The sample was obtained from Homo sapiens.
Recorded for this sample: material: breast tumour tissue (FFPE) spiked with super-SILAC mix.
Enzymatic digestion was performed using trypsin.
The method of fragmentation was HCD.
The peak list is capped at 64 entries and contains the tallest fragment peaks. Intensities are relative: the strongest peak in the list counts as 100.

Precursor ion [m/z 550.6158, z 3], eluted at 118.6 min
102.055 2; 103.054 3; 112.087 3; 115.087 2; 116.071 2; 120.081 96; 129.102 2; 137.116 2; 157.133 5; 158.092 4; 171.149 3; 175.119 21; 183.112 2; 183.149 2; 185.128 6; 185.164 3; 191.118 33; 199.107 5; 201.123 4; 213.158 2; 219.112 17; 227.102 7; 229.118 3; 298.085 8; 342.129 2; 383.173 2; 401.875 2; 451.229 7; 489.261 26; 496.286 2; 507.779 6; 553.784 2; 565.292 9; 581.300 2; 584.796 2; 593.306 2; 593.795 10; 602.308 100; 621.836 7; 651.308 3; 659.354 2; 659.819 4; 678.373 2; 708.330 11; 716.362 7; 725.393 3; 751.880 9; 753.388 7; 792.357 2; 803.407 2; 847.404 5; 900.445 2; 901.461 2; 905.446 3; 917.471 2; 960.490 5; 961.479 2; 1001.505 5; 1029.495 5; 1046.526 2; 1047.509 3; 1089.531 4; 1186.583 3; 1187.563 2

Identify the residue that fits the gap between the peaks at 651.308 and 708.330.
The separation is 57.022, consistent with glycine (G) at residue mass 57.021.

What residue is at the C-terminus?
It is arginine (R).

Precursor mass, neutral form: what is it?
Taking the proton mass 1.00728 off the m/z and then multiplying by 3 gives 1648.826 Da.

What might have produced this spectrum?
{"FAIDPELRGAEFER": "very high"}

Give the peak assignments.
602.31	y10^2
120.08	imm(F)
191.12	a2
489.26	y8^2
175.12	y1
219.11	b2
708.33	y6
593.80	y10-17^2
751.88	y13^2
716.36	y12^2
227.10	internal-PE
451.23	y3
185.13	internal-AI
199.11	internal-PE-28
960.49	y8-17
157.13	internal-AI-28
847.40	y7-17
201.12	internal-ID-28
1089.53	y9-17
659.82	y11^2
158.09	y1-17
229.12	internal-ID
651.31	y5
112.09	imm(R-17)
1186.58	y10-17
102.06	imm(E)
593.31	y10-18^2
553.78	y9^2
496.29	internal-PELR
342.13	internal-DPE

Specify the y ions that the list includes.
y1, y3, y5, y6, y8, y9, y10, y11, y12 and y13.

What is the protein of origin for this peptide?
Hormone-sensitive lipase (LIPE, Q05469), residues 516 to 529.